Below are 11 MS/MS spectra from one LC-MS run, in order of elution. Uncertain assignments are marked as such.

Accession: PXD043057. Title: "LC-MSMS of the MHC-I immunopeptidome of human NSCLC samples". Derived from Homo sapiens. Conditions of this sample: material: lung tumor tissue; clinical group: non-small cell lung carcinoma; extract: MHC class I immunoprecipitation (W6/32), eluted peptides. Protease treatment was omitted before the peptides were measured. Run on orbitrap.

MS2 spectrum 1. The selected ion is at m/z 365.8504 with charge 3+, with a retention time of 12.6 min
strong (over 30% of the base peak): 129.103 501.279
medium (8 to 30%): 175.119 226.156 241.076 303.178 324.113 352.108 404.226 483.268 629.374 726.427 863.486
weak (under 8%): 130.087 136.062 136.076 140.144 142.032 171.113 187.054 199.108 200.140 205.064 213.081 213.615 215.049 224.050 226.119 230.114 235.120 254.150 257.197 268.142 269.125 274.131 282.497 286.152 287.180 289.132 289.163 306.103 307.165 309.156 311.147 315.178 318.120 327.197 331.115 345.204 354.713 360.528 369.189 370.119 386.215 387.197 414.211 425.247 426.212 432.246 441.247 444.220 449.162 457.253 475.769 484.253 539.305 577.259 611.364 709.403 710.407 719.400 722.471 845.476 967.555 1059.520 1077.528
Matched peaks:
* 175.119 = y1
* 303.178 = y2
* 404.226 = y3
* 501.279 = y4
* 629.374 = y5
* 726.427 = y6
* 863.486 = y7
* 432.246 = y7 2+
* 370.119 = b3
* 286.152 = y2-NH3
* 386.215 = y3-H2O
* 387.197 = y3-NH3
* 483.268 = y4-H2O
* 484.253 = y4-NH3
* 611.364 = y5-H2O
* 709.403 = y6-NH3
* 354.713 = y6-H2O 2+
* 845.476 = y7-H2O
* 215.049 = b2-H2O
* 352.108 = b3-H2O
* 449.162 = b4-H2O
* 577.259 = b5-H2O
* 289.132 = b5-H2O 2+
* 205.064 = a2
* 171.113 = internal PT-CO
* 199.108 = internal PT
* 213.081 = internal CH-CO
* 226.156 = internal PK
* 230.114 = internal TQ
* 235.120 = internal HP
* 241.076 = internal CH
Peptide matches:
- ECHPKPTQR, near certain
Calculated monoisotopic mass: 1094.5291 Da | Precursor mass error: +0.2 ppm | Intensity explained: 59% | Cleavages seen: 7 of 8 | From protein: SUMO-activating enzyme subunit 2 (UBA2, Q9UBT2) | Location: 160-168 | Measured neutral mass: 1094.529 Da

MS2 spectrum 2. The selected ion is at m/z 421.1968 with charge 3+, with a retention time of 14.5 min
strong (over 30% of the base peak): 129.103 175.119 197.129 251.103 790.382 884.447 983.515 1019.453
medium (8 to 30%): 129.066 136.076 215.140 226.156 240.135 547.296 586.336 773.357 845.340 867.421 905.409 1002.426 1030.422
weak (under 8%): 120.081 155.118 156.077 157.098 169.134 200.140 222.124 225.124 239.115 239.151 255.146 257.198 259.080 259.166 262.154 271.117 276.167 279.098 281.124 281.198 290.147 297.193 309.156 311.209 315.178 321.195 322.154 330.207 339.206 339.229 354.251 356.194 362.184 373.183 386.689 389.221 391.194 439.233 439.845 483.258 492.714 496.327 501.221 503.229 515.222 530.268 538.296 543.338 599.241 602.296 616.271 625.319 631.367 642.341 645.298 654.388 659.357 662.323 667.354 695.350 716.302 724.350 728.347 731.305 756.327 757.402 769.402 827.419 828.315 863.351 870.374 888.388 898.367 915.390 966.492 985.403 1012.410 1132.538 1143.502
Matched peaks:
* 175.119 = y1
* 290.147 = y2
* 391.194 = y3
* 547.296 = y4
* 662.323 = y5
* 790.382 = y6
* 905.409 = y7
* 1019.453 = y8
* 1132.538 = y9
* 373.183 = y3-H2O
* 530.268 = y4-NH3
* 645.298 = y5-NH3
* 773.357 = y6-NH3
* 386.689 = y6-H2O 2+
* 888.388 = y7-NH3
* 1002.426 = y8-NH3
* 501.221 = y8-H2O 2+
* 225.124 = b2-H2O
* 215.140 = a2
* 515.222 = internal DQDR
Peptide matches:
- EINDQDRTDR, near certain
Calculated monoisotopic mass: 1260.5695 Da | Precursor mass error: -0.7 ppm | Intensity explained: 32% | Cleavages seen: 9 of 9 | From protein: Protein arginine N-methyltransferase 7 (PRMT7, Q9NVM4) | Location: 381-390 | Measured neutral mass: 1260.569 Da

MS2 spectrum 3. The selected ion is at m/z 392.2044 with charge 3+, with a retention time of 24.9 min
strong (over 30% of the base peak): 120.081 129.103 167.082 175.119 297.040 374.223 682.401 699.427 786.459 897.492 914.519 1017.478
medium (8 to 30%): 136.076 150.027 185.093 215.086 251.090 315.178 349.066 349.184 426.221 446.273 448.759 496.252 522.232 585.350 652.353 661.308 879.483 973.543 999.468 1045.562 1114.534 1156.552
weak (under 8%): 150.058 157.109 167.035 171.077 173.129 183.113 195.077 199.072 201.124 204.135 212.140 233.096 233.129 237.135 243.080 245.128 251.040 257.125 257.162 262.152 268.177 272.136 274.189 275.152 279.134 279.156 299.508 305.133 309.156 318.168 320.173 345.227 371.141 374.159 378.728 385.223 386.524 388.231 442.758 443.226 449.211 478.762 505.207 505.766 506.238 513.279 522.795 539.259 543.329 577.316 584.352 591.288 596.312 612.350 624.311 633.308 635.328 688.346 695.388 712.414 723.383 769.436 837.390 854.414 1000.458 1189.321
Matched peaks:
* 175.119 = y1
* 274.189 = y2
* 345.227 = y3
* 446.273 = y4
* 699.427 = y6
* 786.459 = y7
* 914.519 = y8
* 1045.562 = y9
* 157.109 = y1-H2O
* 257.162 = y2-NH3
* 585.350 = y5-NH3
* 682.401 = y6-NH3
* 769.436 = y7-NH3
* 385.223 = y7-NH3 2+
* 897.492 = y8-NH3
* 448.759 = y8-H2O 2+
* 243.080 = b2-H2O
* 371.141 = b3-H2O
* 233.096 = a2
Peptide matches:
- EMQSPRTAVR, near certain
Calculated monoisotopic mass: 1173.5924 Da | Precursor mass error: -0.9 ppm | Intensity explained: 39% | Cleavages seen: 8 of 9 | From protein: Kelch-like protein 26 (KLHL26, Q53HC5) | Location: 296-305 | Measured neutral mass: 1173.591 Da
Likely interfering peptide: RYSDRFSSR [z=3] - y2 262.152, b2 320.173, y3 349.184, y4 496.252, b4 522.232, y5 652.353, y7 854.414, b8 999.468, y8 1017.478

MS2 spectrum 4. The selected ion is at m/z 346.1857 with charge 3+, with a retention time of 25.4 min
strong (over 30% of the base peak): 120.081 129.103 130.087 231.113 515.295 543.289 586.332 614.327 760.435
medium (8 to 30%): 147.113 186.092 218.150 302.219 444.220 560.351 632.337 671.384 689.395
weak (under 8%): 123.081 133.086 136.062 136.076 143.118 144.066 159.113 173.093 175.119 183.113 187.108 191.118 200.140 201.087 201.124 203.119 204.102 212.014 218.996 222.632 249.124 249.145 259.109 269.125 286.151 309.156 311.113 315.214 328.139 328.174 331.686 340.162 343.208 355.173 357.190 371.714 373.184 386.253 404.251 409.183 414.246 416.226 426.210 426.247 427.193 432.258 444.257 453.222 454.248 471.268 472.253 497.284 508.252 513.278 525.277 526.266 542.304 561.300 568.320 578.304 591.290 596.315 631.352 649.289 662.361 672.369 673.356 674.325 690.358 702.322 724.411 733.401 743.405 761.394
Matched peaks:
* 147.113 = y1
* 218.150 = y2
* 159.113 = y3 2+
* 404.251 = y4
* 560.351 = y5
* 689.395 = y6
* 760.435 = y7
* 129.103 = y1-H2O
* 130.087 = y1-NH3
* 200.140 = y2-H2O
* 201.124 = y2-NH3
* 671.384 = y6-H2O
* 672.369 = y6-NH3
* 743.405 = y7-NH3
* 371.714 = y7-H2O 2+
* 259.109 = b2-H2O
* 702.322 = b6-H2O
* 249.124 = a2
* 343.208 = internal RSV
* 355.173 = internal ERS-H2O
* 357.190 = internal AER
* 373.184 = internal ERS
* 414.246 = internal RSVA
* 444.220 = internal AERS
* 472.253 = internal ERSV
* 120.081 = F immonium
Peptide matches:
- EFAERSVAK, near certain
Calculated monoisotopic mass: 1035.5349 Da | Precursor mass error: +0.3 ppm | Intensity explained: 50% | Cleavages seen: 7 of 8 | Measured neutral mass: 1035.535 Da

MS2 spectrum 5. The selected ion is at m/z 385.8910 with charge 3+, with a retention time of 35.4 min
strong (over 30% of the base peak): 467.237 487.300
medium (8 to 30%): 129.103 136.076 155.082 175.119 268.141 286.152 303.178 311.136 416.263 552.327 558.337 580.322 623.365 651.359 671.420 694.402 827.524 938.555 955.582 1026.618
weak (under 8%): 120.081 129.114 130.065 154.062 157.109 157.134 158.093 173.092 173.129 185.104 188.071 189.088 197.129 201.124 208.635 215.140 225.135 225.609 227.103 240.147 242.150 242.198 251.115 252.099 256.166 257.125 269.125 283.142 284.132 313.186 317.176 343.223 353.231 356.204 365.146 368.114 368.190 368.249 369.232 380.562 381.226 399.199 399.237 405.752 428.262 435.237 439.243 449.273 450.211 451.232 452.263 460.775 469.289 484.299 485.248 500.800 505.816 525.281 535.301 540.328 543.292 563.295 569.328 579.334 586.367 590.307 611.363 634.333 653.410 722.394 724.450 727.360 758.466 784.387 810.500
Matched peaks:
* 175.119 = y1
* 303.178 = y2
* 416.263 = y3
* 208.635 = y3 2+
* 487.300 = y4
* 558.337 = y5
* 671.420 = y6
* 827.524 = y7
* 955.582 = y8
* 1026.618 = y9
* 485.248 = b4
* 157.109 = y1-H2O
* 158.093 = y1-NH3
* 286.152 = y2-NH3
* 399.237 = y3-NH3
* 469.289 = y4-H2O
* 810.500 = y7-NH3
* 405.752 = y7-NH3 2+
* 938.555 = y8-NH3
* 311.136 = b3-H2O
* 467.237 = b4-H2O
* 580.322 = b5-H2O
* 651.359 = b6-H2O
* 722.394 = b7-H2O
* 173.092 = a2
* 242.150 = internal IQ
* 256.166 = internal LAA
* 313.186 = internal AIQ
* 356.204 = internal AQR
* 129.114 = R immonium
Peptide matches:
- EAQRLAAIQR, near certain
Calculated monoisotopic mass: 1154.6520 Da | Precursor mass error: -0.7 ppm | Intensity explained: 62% | Cleavages seen: 9 of 9 | From protein: Guanylate-binding protein 5 (GBP5, Q96PP8) | Location: 500-509 | Measured neutral mass: 1154.651 Da

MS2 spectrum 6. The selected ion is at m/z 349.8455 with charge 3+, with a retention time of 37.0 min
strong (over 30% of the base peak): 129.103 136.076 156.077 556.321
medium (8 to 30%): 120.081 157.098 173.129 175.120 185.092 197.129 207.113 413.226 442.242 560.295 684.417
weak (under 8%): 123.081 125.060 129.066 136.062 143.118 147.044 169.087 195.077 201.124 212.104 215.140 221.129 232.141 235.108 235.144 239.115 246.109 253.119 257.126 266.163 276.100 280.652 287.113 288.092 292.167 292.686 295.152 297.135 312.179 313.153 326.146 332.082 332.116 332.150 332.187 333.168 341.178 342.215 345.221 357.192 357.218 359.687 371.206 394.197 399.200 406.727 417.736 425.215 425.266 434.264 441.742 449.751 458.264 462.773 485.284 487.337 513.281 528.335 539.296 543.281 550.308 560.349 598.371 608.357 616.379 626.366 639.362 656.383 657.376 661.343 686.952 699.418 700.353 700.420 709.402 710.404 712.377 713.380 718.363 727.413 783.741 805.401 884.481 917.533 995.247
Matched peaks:
* 175.120 = y1
* 312.179 = y2
* 413.226 = y3
* 560.295 = y4
* 280.652 = y4 2+
* 661.343 = y5
* 718.363 = y6
* 359.687 = y6 2+
* 805.401 = y7
* 295.152 = y2-NH3
* 700.353 = y6-H2O
* 394.197 = y7-H2O 2+
* 215.140 = a2
* 120.081 = F immonium
Peptide matches:
- EISGTFTHR, near certain
Calculated monoisotopic mass: 1046.5145 Da | Precursor mass error: +0.2 ppm | Intensity explained: 16% | Cleavages seen: 7 of 8 | From protein: AP-2 complex subunit beta (AP2B1, P63010) | Location: 724-732 | Measured neutral mass: 1046.515 Da

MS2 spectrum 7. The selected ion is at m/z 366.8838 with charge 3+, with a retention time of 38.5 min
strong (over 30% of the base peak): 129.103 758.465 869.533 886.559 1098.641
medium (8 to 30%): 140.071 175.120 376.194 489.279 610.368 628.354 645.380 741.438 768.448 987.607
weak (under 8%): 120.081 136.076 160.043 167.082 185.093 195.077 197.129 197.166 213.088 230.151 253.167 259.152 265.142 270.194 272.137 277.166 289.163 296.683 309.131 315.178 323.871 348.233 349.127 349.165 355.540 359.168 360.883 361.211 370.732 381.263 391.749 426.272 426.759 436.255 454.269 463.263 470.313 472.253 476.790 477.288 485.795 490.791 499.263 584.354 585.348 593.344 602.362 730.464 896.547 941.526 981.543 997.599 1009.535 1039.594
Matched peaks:
* 175.120 = y1
* 289.163 = y2
* 376.194 = y3
* 489.279 = y4
* 645.380 = y5
* 758.465 = y6
* 886.559 = y7
* 987.607 = y8
* 213.088 = b2
* 454.269 = b4
* 610.368 = b5
* 272.137 = y2-NH3
* 359.168 = y3-NH3
* 472.253 = y4-NH3
* 628.354 = y5-NH3
* 741.438 = y6-NH3
* 370.732 = y6-H2O 2+
* 869.533 = y7-NH3
* 485.795 = y8-NH3 2+
* 195.077 = b2-H2O
* 436.255 = b4-H2O
* 593.344 = b5-NH3
* 296.683 = b5-H2O 2+
* 185.093 = a2
* 426.272 = a4
* 360.883 = parent-H2O 3+
* 361.211 = parent-NH3 3+
* 1098.641 = parent
* 230.151 = internal TK
* 270.194 = internal LR
* 470.313 = internal LRLS
Peptide matches:
- [Gln->pyro-Glu]-QTKLRLSNR, toss-up
- [Gln->pyro-Glu]-QTKLRISNR, toss-up
Mass alone cannot separate the I and L versions.
Measured neutral mass: 1097.630 Da

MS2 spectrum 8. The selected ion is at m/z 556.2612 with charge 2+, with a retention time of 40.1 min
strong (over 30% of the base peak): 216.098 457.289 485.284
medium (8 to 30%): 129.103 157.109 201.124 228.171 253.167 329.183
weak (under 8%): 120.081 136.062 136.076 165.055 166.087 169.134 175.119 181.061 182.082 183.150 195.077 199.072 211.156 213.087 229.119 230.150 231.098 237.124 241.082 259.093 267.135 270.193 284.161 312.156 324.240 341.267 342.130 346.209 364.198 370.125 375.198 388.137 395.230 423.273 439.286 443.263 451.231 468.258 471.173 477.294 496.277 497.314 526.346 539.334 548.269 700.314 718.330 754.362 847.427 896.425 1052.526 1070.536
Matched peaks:
* 166.087 = y1
* 267.135 = y2
* 395.230 = y3
* 496.277 = y4
* 754.362 = y6
* 229.119 = b2
* 201.124 = a2
* 120.081 = F immonium
Peptide matches:
- VEEEETKTF, very likely
Calculated monoisotopic mass: 1110.5081 Da | Precursor mass error: -0.2 ppm | Intensity explained: 8% | Cleavages seen: 6 of 8 | From protein: Probable ATP-dependent RNA helicase DDX47 (DDX47, Q9H0S4) | Location: 18-26 | Measured neutral mass: 1110.508 Da

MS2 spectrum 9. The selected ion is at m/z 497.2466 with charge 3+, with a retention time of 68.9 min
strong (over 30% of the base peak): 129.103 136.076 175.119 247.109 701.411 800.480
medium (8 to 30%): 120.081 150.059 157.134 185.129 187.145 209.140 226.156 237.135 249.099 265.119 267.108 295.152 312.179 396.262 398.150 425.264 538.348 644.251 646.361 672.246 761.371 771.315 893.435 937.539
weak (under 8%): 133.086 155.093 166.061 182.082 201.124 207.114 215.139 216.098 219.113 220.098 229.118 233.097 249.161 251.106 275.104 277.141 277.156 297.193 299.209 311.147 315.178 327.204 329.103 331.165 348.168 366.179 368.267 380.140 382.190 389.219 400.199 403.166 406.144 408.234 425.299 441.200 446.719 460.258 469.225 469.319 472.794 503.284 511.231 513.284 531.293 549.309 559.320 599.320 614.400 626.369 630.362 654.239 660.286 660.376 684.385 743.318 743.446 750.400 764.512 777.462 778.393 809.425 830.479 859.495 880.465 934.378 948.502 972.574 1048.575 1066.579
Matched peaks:
* 175.119 = y1
* 312.179 = y2
* 425.264 = y3
* 538.348 = y4
* 701.411 = y5
* 800.480 = y6
* 937.539 = y7
* 1066.579 = y8
* 599.320 = y9 2+
* 295.152 = y2-NH3
* 408.234 = y3-NH3
* 684.385 = y5-NH3
* 1048.575 = y8-H2O
* 275.104 = b2-H2O
* 406.144 = b3-H2O
* 672.246 = b5-H2O
* 771.315 = b6-H2O
* 934.378 = b7-H2O
* 265.119 = a2
* 209.140 = internal HV-CO
* 237.135 = internal HV
* 249.099 = internal EH-H2O
* 249.161 = internal YL-CO
* 267.108 = internal EH
* 277.156 = internal YL
* 348.168 = internal EHV-H2O
* 366.179 = internal EHV
* 380.140 = internal MEH-H2O
* 398.150 = internal MEH
* 400.199 = internal HVY
* 513.284 = internal HVYL
* 136.076 = Y immonium
Peptide matches:
- EYMEHVYLIHR, near certain
Calculated monoisotopic mass: 1488.7184 Da | Precursor mass error: -0.3 ppm | Intensity explained: 56% | Cleavages seen: 9 of 10 | From protein: Oxysterol-binding protein-related protein 2 (OSBPL2, Q9H1P3) | Location: 109-119 | Measured neutral mass: 1488.718 Da

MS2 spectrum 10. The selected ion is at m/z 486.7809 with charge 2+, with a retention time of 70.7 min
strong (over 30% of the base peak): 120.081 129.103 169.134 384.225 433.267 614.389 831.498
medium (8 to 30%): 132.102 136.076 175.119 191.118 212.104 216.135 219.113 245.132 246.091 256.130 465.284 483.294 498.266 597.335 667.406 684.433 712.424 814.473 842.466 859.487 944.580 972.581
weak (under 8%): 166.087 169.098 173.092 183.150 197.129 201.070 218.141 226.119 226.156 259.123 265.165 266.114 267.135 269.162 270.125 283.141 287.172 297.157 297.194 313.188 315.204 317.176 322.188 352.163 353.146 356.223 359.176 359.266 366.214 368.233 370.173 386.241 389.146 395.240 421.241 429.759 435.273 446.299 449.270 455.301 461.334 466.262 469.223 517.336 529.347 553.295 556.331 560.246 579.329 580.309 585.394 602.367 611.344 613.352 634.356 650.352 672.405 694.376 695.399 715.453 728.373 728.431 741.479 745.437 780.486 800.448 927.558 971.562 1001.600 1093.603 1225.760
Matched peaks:
* 132.102 = y1
* 359.266 = y3
* 446.299 = y4
* 517.336 = y5
* 614.389 = y6
* 728.431 = y7
* 245.132 = b2
* 359.176 = b3
Peptide matches:
- IMNPASKVI, very likely
Calculated monoisotopic mass: 971.5474 Da | Precursor mass error: -0.1 ppm | Intensity explained: 9% | Cleavages seen: 6 of 8 | Measured neutral mass: 971.547 Da

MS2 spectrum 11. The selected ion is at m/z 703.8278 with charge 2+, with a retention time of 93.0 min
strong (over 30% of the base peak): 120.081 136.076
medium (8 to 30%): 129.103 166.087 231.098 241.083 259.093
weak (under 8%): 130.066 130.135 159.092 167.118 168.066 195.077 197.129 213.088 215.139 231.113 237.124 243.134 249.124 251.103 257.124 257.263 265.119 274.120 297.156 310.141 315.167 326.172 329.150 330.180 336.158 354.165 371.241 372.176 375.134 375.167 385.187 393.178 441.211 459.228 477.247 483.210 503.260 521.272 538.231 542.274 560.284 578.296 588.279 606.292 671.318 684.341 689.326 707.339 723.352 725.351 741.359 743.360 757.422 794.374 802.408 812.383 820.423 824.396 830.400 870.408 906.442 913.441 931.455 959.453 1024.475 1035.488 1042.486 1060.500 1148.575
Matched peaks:
* 166.087 = y1
* 329.150 = y2
* 906.442 = y8
* 1035.488 = y9
* 1148.575 = y10
* 259.093 = b2
* 372.176 = b3
* 743.360 = b7
* 830.400 = b8
* 241.083 = b2-H2O
* 354.165 = b3-H2O
* 483.210 = b4-H2O
* 725.351 = b7-H2O
* 812.383 = b8-H2O
* 959.453 = b9-H2O
* 1060.500 = b10-H2O
* 231.098 = a2
* 215.139 = internal EI-CO
* 231.113 = internal FT-H2O
* 237.124 = internal TY-CO
* 243.134 = internal EI
* 249.124 = internal FT
* 265.119 = internal TY
* 297.156 = internal EGK-H2O
* 315.167 = internal EGK
* 330.180 = internal GKGS
* 336.158 = internal SFT
* 393.178 = internal GSFT
* 120.081 = F immonium
* 136.076 = Y immonium
Peptide matches:
- EEIEGKGSFTYF, near certain
Calculated monoisotopic mass: 1405.6402 Da | Precursor mass error: +0.6 ppm | Intensity explained: 67% | Cleavages seen: 7 of 11 | From protein: Periostin (POSTN, Q15063) | Location: 124-135 | Measured neutral mass: 1405.641 Da